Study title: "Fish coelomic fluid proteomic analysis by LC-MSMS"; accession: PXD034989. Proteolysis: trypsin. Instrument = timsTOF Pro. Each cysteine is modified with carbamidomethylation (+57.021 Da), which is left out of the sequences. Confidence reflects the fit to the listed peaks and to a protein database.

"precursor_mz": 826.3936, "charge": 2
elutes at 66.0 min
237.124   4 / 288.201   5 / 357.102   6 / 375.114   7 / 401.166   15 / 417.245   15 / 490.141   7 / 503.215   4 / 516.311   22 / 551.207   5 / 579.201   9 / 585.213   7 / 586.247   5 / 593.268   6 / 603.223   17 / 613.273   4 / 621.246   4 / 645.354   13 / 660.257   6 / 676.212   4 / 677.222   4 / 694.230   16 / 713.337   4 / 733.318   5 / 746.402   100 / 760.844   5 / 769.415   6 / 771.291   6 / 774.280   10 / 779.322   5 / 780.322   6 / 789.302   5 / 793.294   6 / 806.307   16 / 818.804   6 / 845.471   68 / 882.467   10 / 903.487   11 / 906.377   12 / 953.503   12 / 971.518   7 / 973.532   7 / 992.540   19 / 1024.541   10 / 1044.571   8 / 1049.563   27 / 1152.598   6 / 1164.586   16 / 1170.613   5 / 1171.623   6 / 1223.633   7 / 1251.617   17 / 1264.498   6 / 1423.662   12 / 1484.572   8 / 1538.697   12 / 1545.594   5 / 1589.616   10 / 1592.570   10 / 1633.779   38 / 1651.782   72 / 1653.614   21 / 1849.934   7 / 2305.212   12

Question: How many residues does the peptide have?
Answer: Peptide length = 15 residues.

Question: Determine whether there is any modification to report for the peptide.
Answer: The answer is no.

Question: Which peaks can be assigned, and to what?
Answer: 288.201 y2 | 375.114 internal DGDS | 401.166 b4 | 417.245 y3 | 516.311 y4 | 585.213 b6-H2O | 603.223 b6 | 645.354 y5 | 746.402 y6 | 760.844 y14-H2O(2+) | 789.302 b8-H2O | 845.471 y7 | 906.377 b9 | 992.540 y8 | 1049.563 y9 | 1164.586 y10 | 1251.617 y11 | 1423.662 y13 | 1538.697 y14 | 1651.782 precursor

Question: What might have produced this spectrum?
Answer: IDGDSDGFVTEVELR
Probability: 99%
Other contenders: none

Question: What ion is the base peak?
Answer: The ion at m/z 746.402 is y6, corresponding to the last 6 residues (TEVELR), charge 1+.

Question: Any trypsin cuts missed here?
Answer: None present.